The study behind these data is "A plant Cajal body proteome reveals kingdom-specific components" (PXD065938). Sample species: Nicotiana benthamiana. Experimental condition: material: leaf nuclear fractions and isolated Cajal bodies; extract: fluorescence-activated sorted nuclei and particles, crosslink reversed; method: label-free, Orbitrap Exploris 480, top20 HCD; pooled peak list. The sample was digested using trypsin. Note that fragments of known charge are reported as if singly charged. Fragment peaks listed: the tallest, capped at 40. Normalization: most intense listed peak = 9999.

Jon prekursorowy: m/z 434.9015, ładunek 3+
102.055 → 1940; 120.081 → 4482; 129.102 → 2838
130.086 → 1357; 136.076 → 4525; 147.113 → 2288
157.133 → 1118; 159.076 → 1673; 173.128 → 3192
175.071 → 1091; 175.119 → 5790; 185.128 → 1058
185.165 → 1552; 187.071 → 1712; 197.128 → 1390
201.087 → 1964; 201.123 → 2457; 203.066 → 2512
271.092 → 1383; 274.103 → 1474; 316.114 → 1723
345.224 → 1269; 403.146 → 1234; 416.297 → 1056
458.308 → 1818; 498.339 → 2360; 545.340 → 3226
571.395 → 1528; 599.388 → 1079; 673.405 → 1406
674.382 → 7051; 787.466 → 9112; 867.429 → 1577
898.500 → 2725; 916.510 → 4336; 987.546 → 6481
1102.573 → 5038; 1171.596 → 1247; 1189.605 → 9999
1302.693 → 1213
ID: LSDAELEELKR
Match confidence: 99%
Also possible: none in contention
Chemical formula: C55H95N15O21
Theoretical neutral mass: 1301.6827 Da
Precursor error: -0.0 ppm
Bond coverage: 9 of 10
Observed mass: 1301.683 Da
Residues whose order the peaks leave open: L9-K10
Peak identities: 175.119 y1 | 416.297 y3 | 545.340 y4 | 674.382 y5 | 787.466 y6 | 916.510 y7 | 987.546 y8 | 1102.573 y9 | 1189.605 y10 | 201.123 b2 | 898.500 y7-H2O | 1171.596 y10-H2O | 173.128 a2 | 1302.693 parent | 159.076 internal DA-CO | 175.071 internal SD-CO | 187.071 internal DA | 201.087 internal AE | 203.066 internal SD | 274.103 internal SDA | 316.114 internal DAE | 403.146 internal SDAE | 102.055 imm. E